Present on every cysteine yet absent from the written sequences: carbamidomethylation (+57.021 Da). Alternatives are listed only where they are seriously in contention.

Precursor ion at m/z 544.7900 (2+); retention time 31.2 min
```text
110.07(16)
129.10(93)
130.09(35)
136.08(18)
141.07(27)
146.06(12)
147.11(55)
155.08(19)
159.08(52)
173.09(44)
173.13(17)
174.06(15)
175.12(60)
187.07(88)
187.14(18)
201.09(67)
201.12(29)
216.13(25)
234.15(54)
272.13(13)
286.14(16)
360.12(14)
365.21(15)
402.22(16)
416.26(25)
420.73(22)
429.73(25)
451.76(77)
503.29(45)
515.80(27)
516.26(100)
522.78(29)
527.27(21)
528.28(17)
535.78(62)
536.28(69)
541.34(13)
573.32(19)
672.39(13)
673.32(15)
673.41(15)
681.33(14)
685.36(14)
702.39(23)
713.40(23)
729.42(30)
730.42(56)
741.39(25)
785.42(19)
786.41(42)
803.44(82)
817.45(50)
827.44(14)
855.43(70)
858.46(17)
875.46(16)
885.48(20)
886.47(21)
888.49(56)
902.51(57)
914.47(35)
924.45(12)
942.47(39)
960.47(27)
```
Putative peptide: GEVTRPTNSK (99%)
Share of listed intensity explained: 53% | Backbone bonds with an ion: 6 of 9 | Source protein: Small ribosomal subunit protein mS33 (MRPS33, Q9Y291) | Location: 20-29 | Neutral mass: 1087.565 Da | Residues whose order the peaks leave open: G1-E2, R5-T7
Assignments: 129.10 y1-H2O | 187.07 b2 | 803.44 y7 | 451.76 y8^2 | 855.43 b8 | 536.28 prec-NH3^2 | 535.78 prec-H2O^2 | 902.51 y8 | 147.11 y1 | 234.15 y2 | 159.08 a2 | 786.41 y7-NH3 | 942.47 b9 | 914.47 a9 | 130.09 y1-NH3 | 201.12 int VT | 741.39 b7 | 216.13 y2-H2O | 702.39 y6 | 885.48 y8-NH3 | 785.42 y7-H2O | 528.28 y5-H2O | 173.13 int VT-CO | 402.22 y7^2 | 286.14 b3 | 685.36 y6-NH3 | 827.44 a8 | 924.45 b9-H2O

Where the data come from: Origin (species): Homo sapiens. How were the ions fragmented? By HCD.